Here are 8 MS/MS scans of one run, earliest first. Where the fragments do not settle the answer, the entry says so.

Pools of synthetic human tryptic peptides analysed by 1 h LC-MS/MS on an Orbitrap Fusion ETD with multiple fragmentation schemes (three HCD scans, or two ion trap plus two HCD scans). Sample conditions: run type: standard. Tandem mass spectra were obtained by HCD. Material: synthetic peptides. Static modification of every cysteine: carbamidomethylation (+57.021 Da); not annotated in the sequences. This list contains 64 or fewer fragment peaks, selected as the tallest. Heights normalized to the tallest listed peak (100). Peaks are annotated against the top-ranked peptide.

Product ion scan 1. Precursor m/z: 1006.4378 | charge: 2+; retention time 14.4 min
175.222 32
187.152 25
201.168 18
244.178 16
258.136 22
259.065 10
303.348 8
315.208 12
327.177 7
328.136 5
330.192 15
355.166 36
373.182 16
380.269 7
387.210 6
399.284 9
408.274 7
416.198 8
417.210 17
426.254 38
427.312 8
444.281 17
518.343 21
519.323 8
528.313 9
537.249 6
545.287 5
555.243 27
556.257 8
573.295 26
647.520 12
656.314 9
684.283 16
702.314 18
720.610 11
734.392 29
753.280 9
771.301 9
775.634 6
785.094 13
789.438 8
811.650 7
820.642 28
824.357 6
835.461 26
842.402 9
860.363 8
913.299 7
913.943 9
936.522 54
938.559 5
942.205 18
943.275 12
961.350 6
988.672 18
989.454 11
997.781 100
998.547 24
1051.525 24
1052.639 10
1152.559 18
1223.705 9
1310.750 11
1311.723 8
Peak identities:
- y6, 734.392
- y10, 1152.559
Best match: EGGEAEESATDTTSETNKR (low, 60%); or something else (low, 40%)

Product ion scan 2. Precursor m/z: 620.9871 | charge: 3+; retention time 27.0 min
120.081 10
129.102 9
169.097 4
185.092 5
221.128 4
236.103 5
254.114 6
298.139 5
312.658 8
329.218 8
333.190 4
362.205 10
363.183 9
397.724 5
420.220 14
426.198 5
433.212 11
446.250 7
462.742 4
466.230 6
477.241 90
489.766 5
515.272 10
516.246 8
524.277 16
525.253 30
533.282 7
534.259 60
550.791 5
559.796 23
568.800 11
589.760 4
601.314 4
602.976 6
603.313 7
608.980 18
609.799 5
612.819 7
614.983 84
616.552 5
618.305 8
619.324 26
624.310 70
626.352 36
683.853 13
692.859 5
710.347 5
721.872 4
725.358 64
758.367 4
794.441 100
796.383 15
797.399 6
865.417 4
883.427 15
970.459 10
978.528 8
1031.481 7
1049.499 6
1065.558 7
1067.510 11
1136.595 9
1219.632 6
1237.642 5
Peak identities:
- imm F, 120.081
- internal-AP, 169.097
- internal-SP, 185.092
- internal-PEA, 298.139
- y6^2+, 312.658
- b3, 329.218
- y3, 333.190
- b7^2+, 362.205
- y7^2+, 363.183
- b8^2+, 397.724
- y4, 420.220
- y9-H2O^2+, 433.212
- b9^2+, 446.250
- internal-PEAPA, 466.230
- y5, 477.241
- b10^2+, 489.766
- b11-H2O^2+, 524.277
- y11-H2O^2+, 525.253
- b11^2+, 533.282
- y11^2+, 534.259
- b12-H2O^2+, 559.796
- b12^2+, 568.800
- precursor-H2O^3+, 614.983
- y13^2+, 618.305
- b13^2+, 619.324
- y6, 624.310
- b6, 626.352
- b14-H2O^2+, 683.853
- b14^2+, 692.859
- y7, 725.358
- b8, 794.441
- y9-H2O, 865.417
- y9, 883.427
- y10, 970.459
- b10, 978.528
- y11-H2O, 1049.499
- b11, 1065.558
- y11, 1067.510
- b12, 1136.595
- b13-H2O, 1219.632
- b13, 1237.642
Best match: KLSPEAPAPSSATFGSTGR (very high, 99%)

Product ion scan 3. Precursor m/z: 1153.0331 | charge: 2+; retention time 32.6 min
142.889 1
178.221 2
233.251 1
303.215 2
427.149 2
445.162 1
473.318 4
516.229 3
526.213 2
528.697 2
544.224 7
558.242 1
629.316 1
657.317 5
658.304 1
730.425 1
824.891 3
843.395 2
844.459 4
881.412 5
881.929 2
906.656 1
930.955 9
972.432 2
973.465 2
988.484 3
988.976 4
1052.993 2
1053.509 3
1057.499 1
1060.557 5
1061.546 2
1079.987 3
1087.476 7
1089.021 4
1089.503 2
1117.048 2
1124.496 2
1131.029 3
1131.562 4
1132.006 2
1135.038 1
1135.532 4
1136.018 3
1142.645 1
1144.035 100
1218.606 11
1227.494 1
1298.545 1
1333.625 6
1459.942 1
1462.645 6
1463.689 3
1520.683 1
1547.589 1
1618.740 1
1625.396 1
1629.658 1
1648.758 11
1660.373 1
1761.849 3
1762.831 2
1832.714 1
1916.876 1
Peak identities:
- y2, 303.215
- b4-H2O, 427.149
- b4, 445.162
- y4, 473.318
- a5, 516.229
- b5-H2O, 526.213
- b5, 544.224
- a6, 629.316
- b6, 657.317
- y12-H2O^2+, 658.304
- y6, 730.425
- y14^2+, 824.891
- b7, 843.395
- y7, 844.459
- y15^2+, 881.412
- y16^2+, 930.955
- b8, 972.432
- y17^2+, 988.484
- y18^2+, 1052.993
- y9, 1060.557
- b19^2+, 1079.987
- b9, 1087.476
- y10, 1131.562
- precursor-H2O^2+, 1144.035
- y11, 1218.606
- b11-H2O, 1227.494
- y12, 1333.625
- y14, 1648.758
- y15, 1761.849
- b16, 1832.714
Best match: EAEDVIWEDSASENQEGLRK (very high, 99%)

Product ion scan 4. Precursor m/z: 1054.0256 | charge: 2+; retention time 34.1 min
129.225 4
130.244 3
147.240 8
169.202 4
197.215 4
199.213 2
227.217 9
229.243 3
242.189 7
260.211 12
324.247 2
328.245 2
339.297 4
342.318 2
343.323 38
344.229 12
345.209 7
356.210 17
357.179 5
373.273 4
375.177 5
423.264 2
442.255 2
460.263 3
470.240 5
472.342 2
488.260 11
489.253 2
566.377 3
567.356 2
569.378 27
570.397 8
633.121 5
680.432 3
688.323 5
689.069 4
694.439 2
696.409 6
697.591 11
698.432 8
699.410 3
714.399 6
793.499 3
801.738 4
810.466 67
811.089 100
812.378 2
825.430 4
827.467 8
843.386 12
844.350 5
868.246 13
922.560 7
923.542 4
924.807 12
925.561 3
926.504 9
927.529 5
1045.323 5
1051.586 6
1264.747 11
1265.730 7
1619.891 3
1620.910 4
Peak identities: -
Best match: GSDLDPEEPIKVEEPEPVK (low, 60%); or something else (low, 40%)

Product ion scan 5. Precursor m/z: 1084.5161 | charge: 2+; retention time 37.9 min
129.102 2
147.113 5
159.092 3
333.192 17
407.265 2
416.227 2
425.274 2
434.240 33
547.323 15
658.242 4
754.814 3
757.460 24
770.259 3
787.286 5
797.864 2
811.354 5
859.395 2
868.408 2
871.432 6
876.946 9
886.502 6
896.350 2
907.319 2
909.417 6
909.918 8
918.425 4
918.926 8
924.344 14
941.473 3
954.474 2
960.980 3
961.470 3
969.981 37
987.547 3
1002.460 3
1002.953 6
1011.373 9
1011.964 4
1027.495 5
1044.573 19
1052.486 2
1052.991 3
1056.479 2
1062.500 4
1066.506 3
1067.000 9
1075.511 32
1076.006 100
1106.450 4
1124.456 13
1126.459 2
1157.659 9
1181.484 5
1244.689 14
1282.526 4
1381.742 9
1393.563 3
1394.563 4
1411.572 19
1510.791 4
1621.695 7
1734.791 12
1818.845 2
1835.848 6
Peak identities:
- y1-H2O, 129.102
- y1, 147.113
- imm W, 159.092
- y2, 333.192
- y3-H2O, 416.227
- internal-PIIT, 425.274
- y3, 434.240
- y4, 547.323
- b6, 658.242
- b14^2+, 754.814
- y6, 757.460
- b7-NH3, 770.259
- b7, 787.286
- b15^2+, 811.354
- y15^2+, 876.946
- y7, 886.502
- a8, 896.350
- b8-NH3, 907.319
- b17-H2O^2+, 909.417
- b17-NH3^2+, 909.918
- b17^2+, 918.425
- b17^2+ iso1, 918.926
- b8, 924.344
- y16^2+, 941.473
- y17-H2O^2+, 960.980
- y17-NH3^2+, 961.470
- y17^2+, 969.981
- y8, 987.547
- b18-H2O^2+, 1002.460
- b18-NH3^2+, 1002.953
- b9, 1011.373
- y18^2+, 1027.495
- y9, 1044.573
- precursor-H2O^2+, 1075.511
- precursor-NH3^2+, 1076.006
- b10-H2O, 1106.450
- b10, 1124.456
- y10, 1157.659
- b11, 1181.484
- y11, 1244.689
- b12, 1282.526
- y12, 1381.742
- b13-H2O, 1393.563
- b13-H2O iso1, 1394.563
- b13, 1411.572
- y13, 1510.791
- b15, 1621.695
- b16, 1734.791
- b17, 1835.848
Best match: NDGENQEHSLGTEPIITWK (very high, 99%)

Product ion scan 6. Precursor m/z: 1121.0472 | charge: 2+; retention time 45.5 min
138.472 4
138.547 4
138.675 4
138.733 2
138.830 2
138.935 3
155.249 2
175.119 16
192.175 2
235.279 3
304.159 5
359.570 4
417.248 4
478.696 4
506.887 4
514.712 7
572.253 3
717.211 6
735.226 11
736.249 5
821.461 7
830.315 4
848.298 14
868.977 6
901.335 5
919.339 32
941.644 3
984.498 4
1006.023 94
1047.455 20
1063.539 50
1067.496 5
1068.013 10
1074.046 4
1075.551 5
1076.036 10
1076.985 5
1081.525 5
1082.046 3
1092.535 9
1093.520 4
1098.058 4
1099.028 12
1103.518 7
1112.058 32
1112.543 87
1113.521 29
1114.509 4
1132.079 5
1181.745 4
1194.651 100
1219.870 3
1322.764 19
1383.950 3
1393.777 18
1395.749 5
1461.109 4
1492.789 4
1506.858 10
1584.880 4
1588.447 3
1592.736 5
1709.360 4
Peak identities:
- y1, 175.119
- y2, 304.159
- y3, 417.248
- b7-H2O, 717.211
- b7, 735.226
- y6, 821.461
- b8, 848.298
- y14^2+, 868.977
- b9-H2O, 901.335
- b9, 919.339
- y7, 984.498
- y17^2+, 1006.023
- b10, 1047.455
- y18^2+, 1063.539
- precursor-H2O^2+, 1112.058
- precursor-NH3^2+, 1112.543
- y9, 1194.651
- y10, 1322.764
- y11, 1393.777
- y12, 1506.858
Best match: DDGGCTELAKPLYLQYLER (very high, 99%)

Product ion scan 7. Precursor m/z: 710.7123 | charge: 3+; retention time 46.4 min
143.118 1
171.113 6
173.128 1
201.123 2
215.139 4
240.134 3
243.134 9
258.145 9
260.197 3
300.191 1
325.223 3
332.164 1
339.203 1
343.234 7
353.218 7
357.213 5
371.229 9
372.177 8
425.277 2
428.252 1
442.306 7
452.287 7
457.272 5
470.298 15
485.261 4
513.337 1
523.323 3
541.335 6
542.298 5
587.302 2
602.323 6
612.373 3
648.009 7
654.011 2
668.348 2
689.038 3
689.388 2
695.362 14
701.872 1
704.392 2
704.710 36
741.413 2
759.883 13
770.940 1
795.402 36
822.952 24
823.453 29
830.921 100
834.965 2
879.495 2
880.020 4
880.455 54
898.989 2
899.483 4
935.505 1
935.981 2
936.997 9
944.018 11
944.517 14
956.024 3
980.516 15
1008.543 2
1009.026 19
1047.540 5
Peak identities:
- a2, 143.118
- b2, 171.113
- internal-SL-CO, 173.128
- internal-SL, 201.123
- internal-EL-CO, 215.139
- b3-H2O, 240.134
- internal-EL, 243.134
- b3, 258.145
- y2, 260.197
- internal-SLV, 300.191
- a4, 343.234
- b4-H2O, 353.218
- internal-GSLV, 357.213
- b4, 371.229
- a5, 442.306
- b5-H2O, 452.287
- b5, 470.298
- a6, 513.337
- b6-H2O, 523.323
- b6, 541.335
- b10^2+, 542.298
- y10^2+, 602.323
- b7, 612.373
- y17^3+, 654.011
- y11^2+, 695.362
- precursor-H2O^3+, 704.710
- b8, 741.413
- y12^2+, 759.883
- y13^2+, 795.402
- y14^2+, 830.921
- y15^2+, 880.455
- y16^2+, 936.997
- y17^2+, 980.516
- y18^2+, 1009.026
- y9, 1047.540
Best match: LGSLVAAEWRPEEGFVELK (very high, 99%)

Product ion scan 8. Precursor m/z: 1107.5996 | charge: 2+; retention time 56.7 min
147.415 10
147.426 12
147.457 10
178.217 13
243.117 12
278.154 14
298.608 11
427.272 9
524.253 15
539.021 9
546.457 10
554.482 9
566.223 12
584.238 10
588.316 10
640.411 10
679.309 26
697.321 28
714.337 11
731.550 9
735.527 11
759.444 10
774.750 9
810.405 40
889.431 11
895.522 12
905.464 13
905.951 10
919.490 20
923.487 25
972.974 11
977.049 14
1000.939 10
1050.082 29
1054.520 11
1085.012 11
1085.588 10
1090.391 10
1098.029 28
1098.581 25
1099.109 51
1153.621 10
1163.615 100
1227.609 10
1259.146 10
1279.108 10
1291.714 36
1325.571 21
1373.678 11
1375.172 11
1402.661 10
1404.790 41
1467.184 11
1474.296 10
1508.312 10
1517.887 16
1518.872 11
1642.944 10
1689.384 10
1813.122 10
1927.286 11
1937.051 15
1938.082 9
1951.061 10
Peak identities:
- y2, 278.154
- b5-H2O, 566.223
- b5, 584.238
- b6-H2O, 679.309
- b6, 697.321
- y13^2+, 759.444
- b7, 810.405
- b8-H2O, 905.464
- b16^2+, 919.490
- b8, 923.487
- y18^2+, 1050.082
- precursor-H2O^2+, 1098.581
- y10, 1163.615
- y11, 1291.714
- y12, 1404.790
- y13, 1517.887
- b17, 1937.051
Best match: DFYGTLILKPVYEIQGVMK (high, 90%)